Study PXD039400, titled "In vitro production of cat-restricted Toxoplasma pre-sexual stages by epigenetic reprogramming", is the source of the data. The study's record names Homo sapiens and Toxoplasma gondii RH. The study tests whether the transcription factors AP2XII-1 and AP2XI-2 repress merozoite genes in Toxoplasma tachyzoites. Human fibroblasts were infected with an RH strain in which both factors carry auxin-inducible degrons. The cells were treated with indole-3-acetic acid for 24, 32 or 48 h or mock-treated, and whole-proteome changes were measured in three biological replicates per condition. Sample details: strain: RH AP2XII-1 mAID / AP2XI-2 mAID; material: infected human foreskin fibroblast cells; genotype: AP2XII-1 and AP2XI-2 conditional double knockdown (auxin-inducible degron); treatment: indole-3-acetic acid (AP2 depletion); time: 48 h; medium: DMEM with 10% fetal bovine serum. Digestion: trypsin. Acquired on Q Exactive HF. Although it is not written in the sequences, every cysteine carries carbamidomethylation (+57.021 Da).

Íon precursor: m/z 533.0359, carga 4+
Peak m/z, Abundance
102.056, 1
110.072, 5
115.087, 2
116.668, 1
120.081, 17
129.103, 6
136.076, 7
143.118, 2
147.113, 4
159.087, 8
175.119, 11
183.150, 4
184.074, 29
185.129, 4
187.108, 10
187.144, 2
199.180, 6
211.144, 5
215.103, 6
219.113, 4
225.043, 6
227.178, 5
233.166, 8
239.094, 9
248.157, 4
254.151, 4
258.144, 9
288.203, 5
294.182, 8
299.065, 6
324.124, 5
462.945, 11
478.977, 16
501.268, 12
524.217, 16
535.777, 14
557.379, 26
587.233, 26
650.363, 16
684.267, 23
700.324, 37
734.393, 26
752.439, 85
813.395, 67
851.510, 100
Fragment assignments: 102.056 = Imm-E, 110.072 = Imm-H, 175.119 = y1, 258.144 = internal-SAV, 524.217 = b5, 535.777 = y9^2, 587.233 = y4, 700.324 = y5, 813.395 = y6
Candidate: AEDAHVPLLLSAVLLHCDR - very likely
PTMs: only the fixed ones; Elemental formula: C93H153N27O28S; Bonds covered: 6 of 18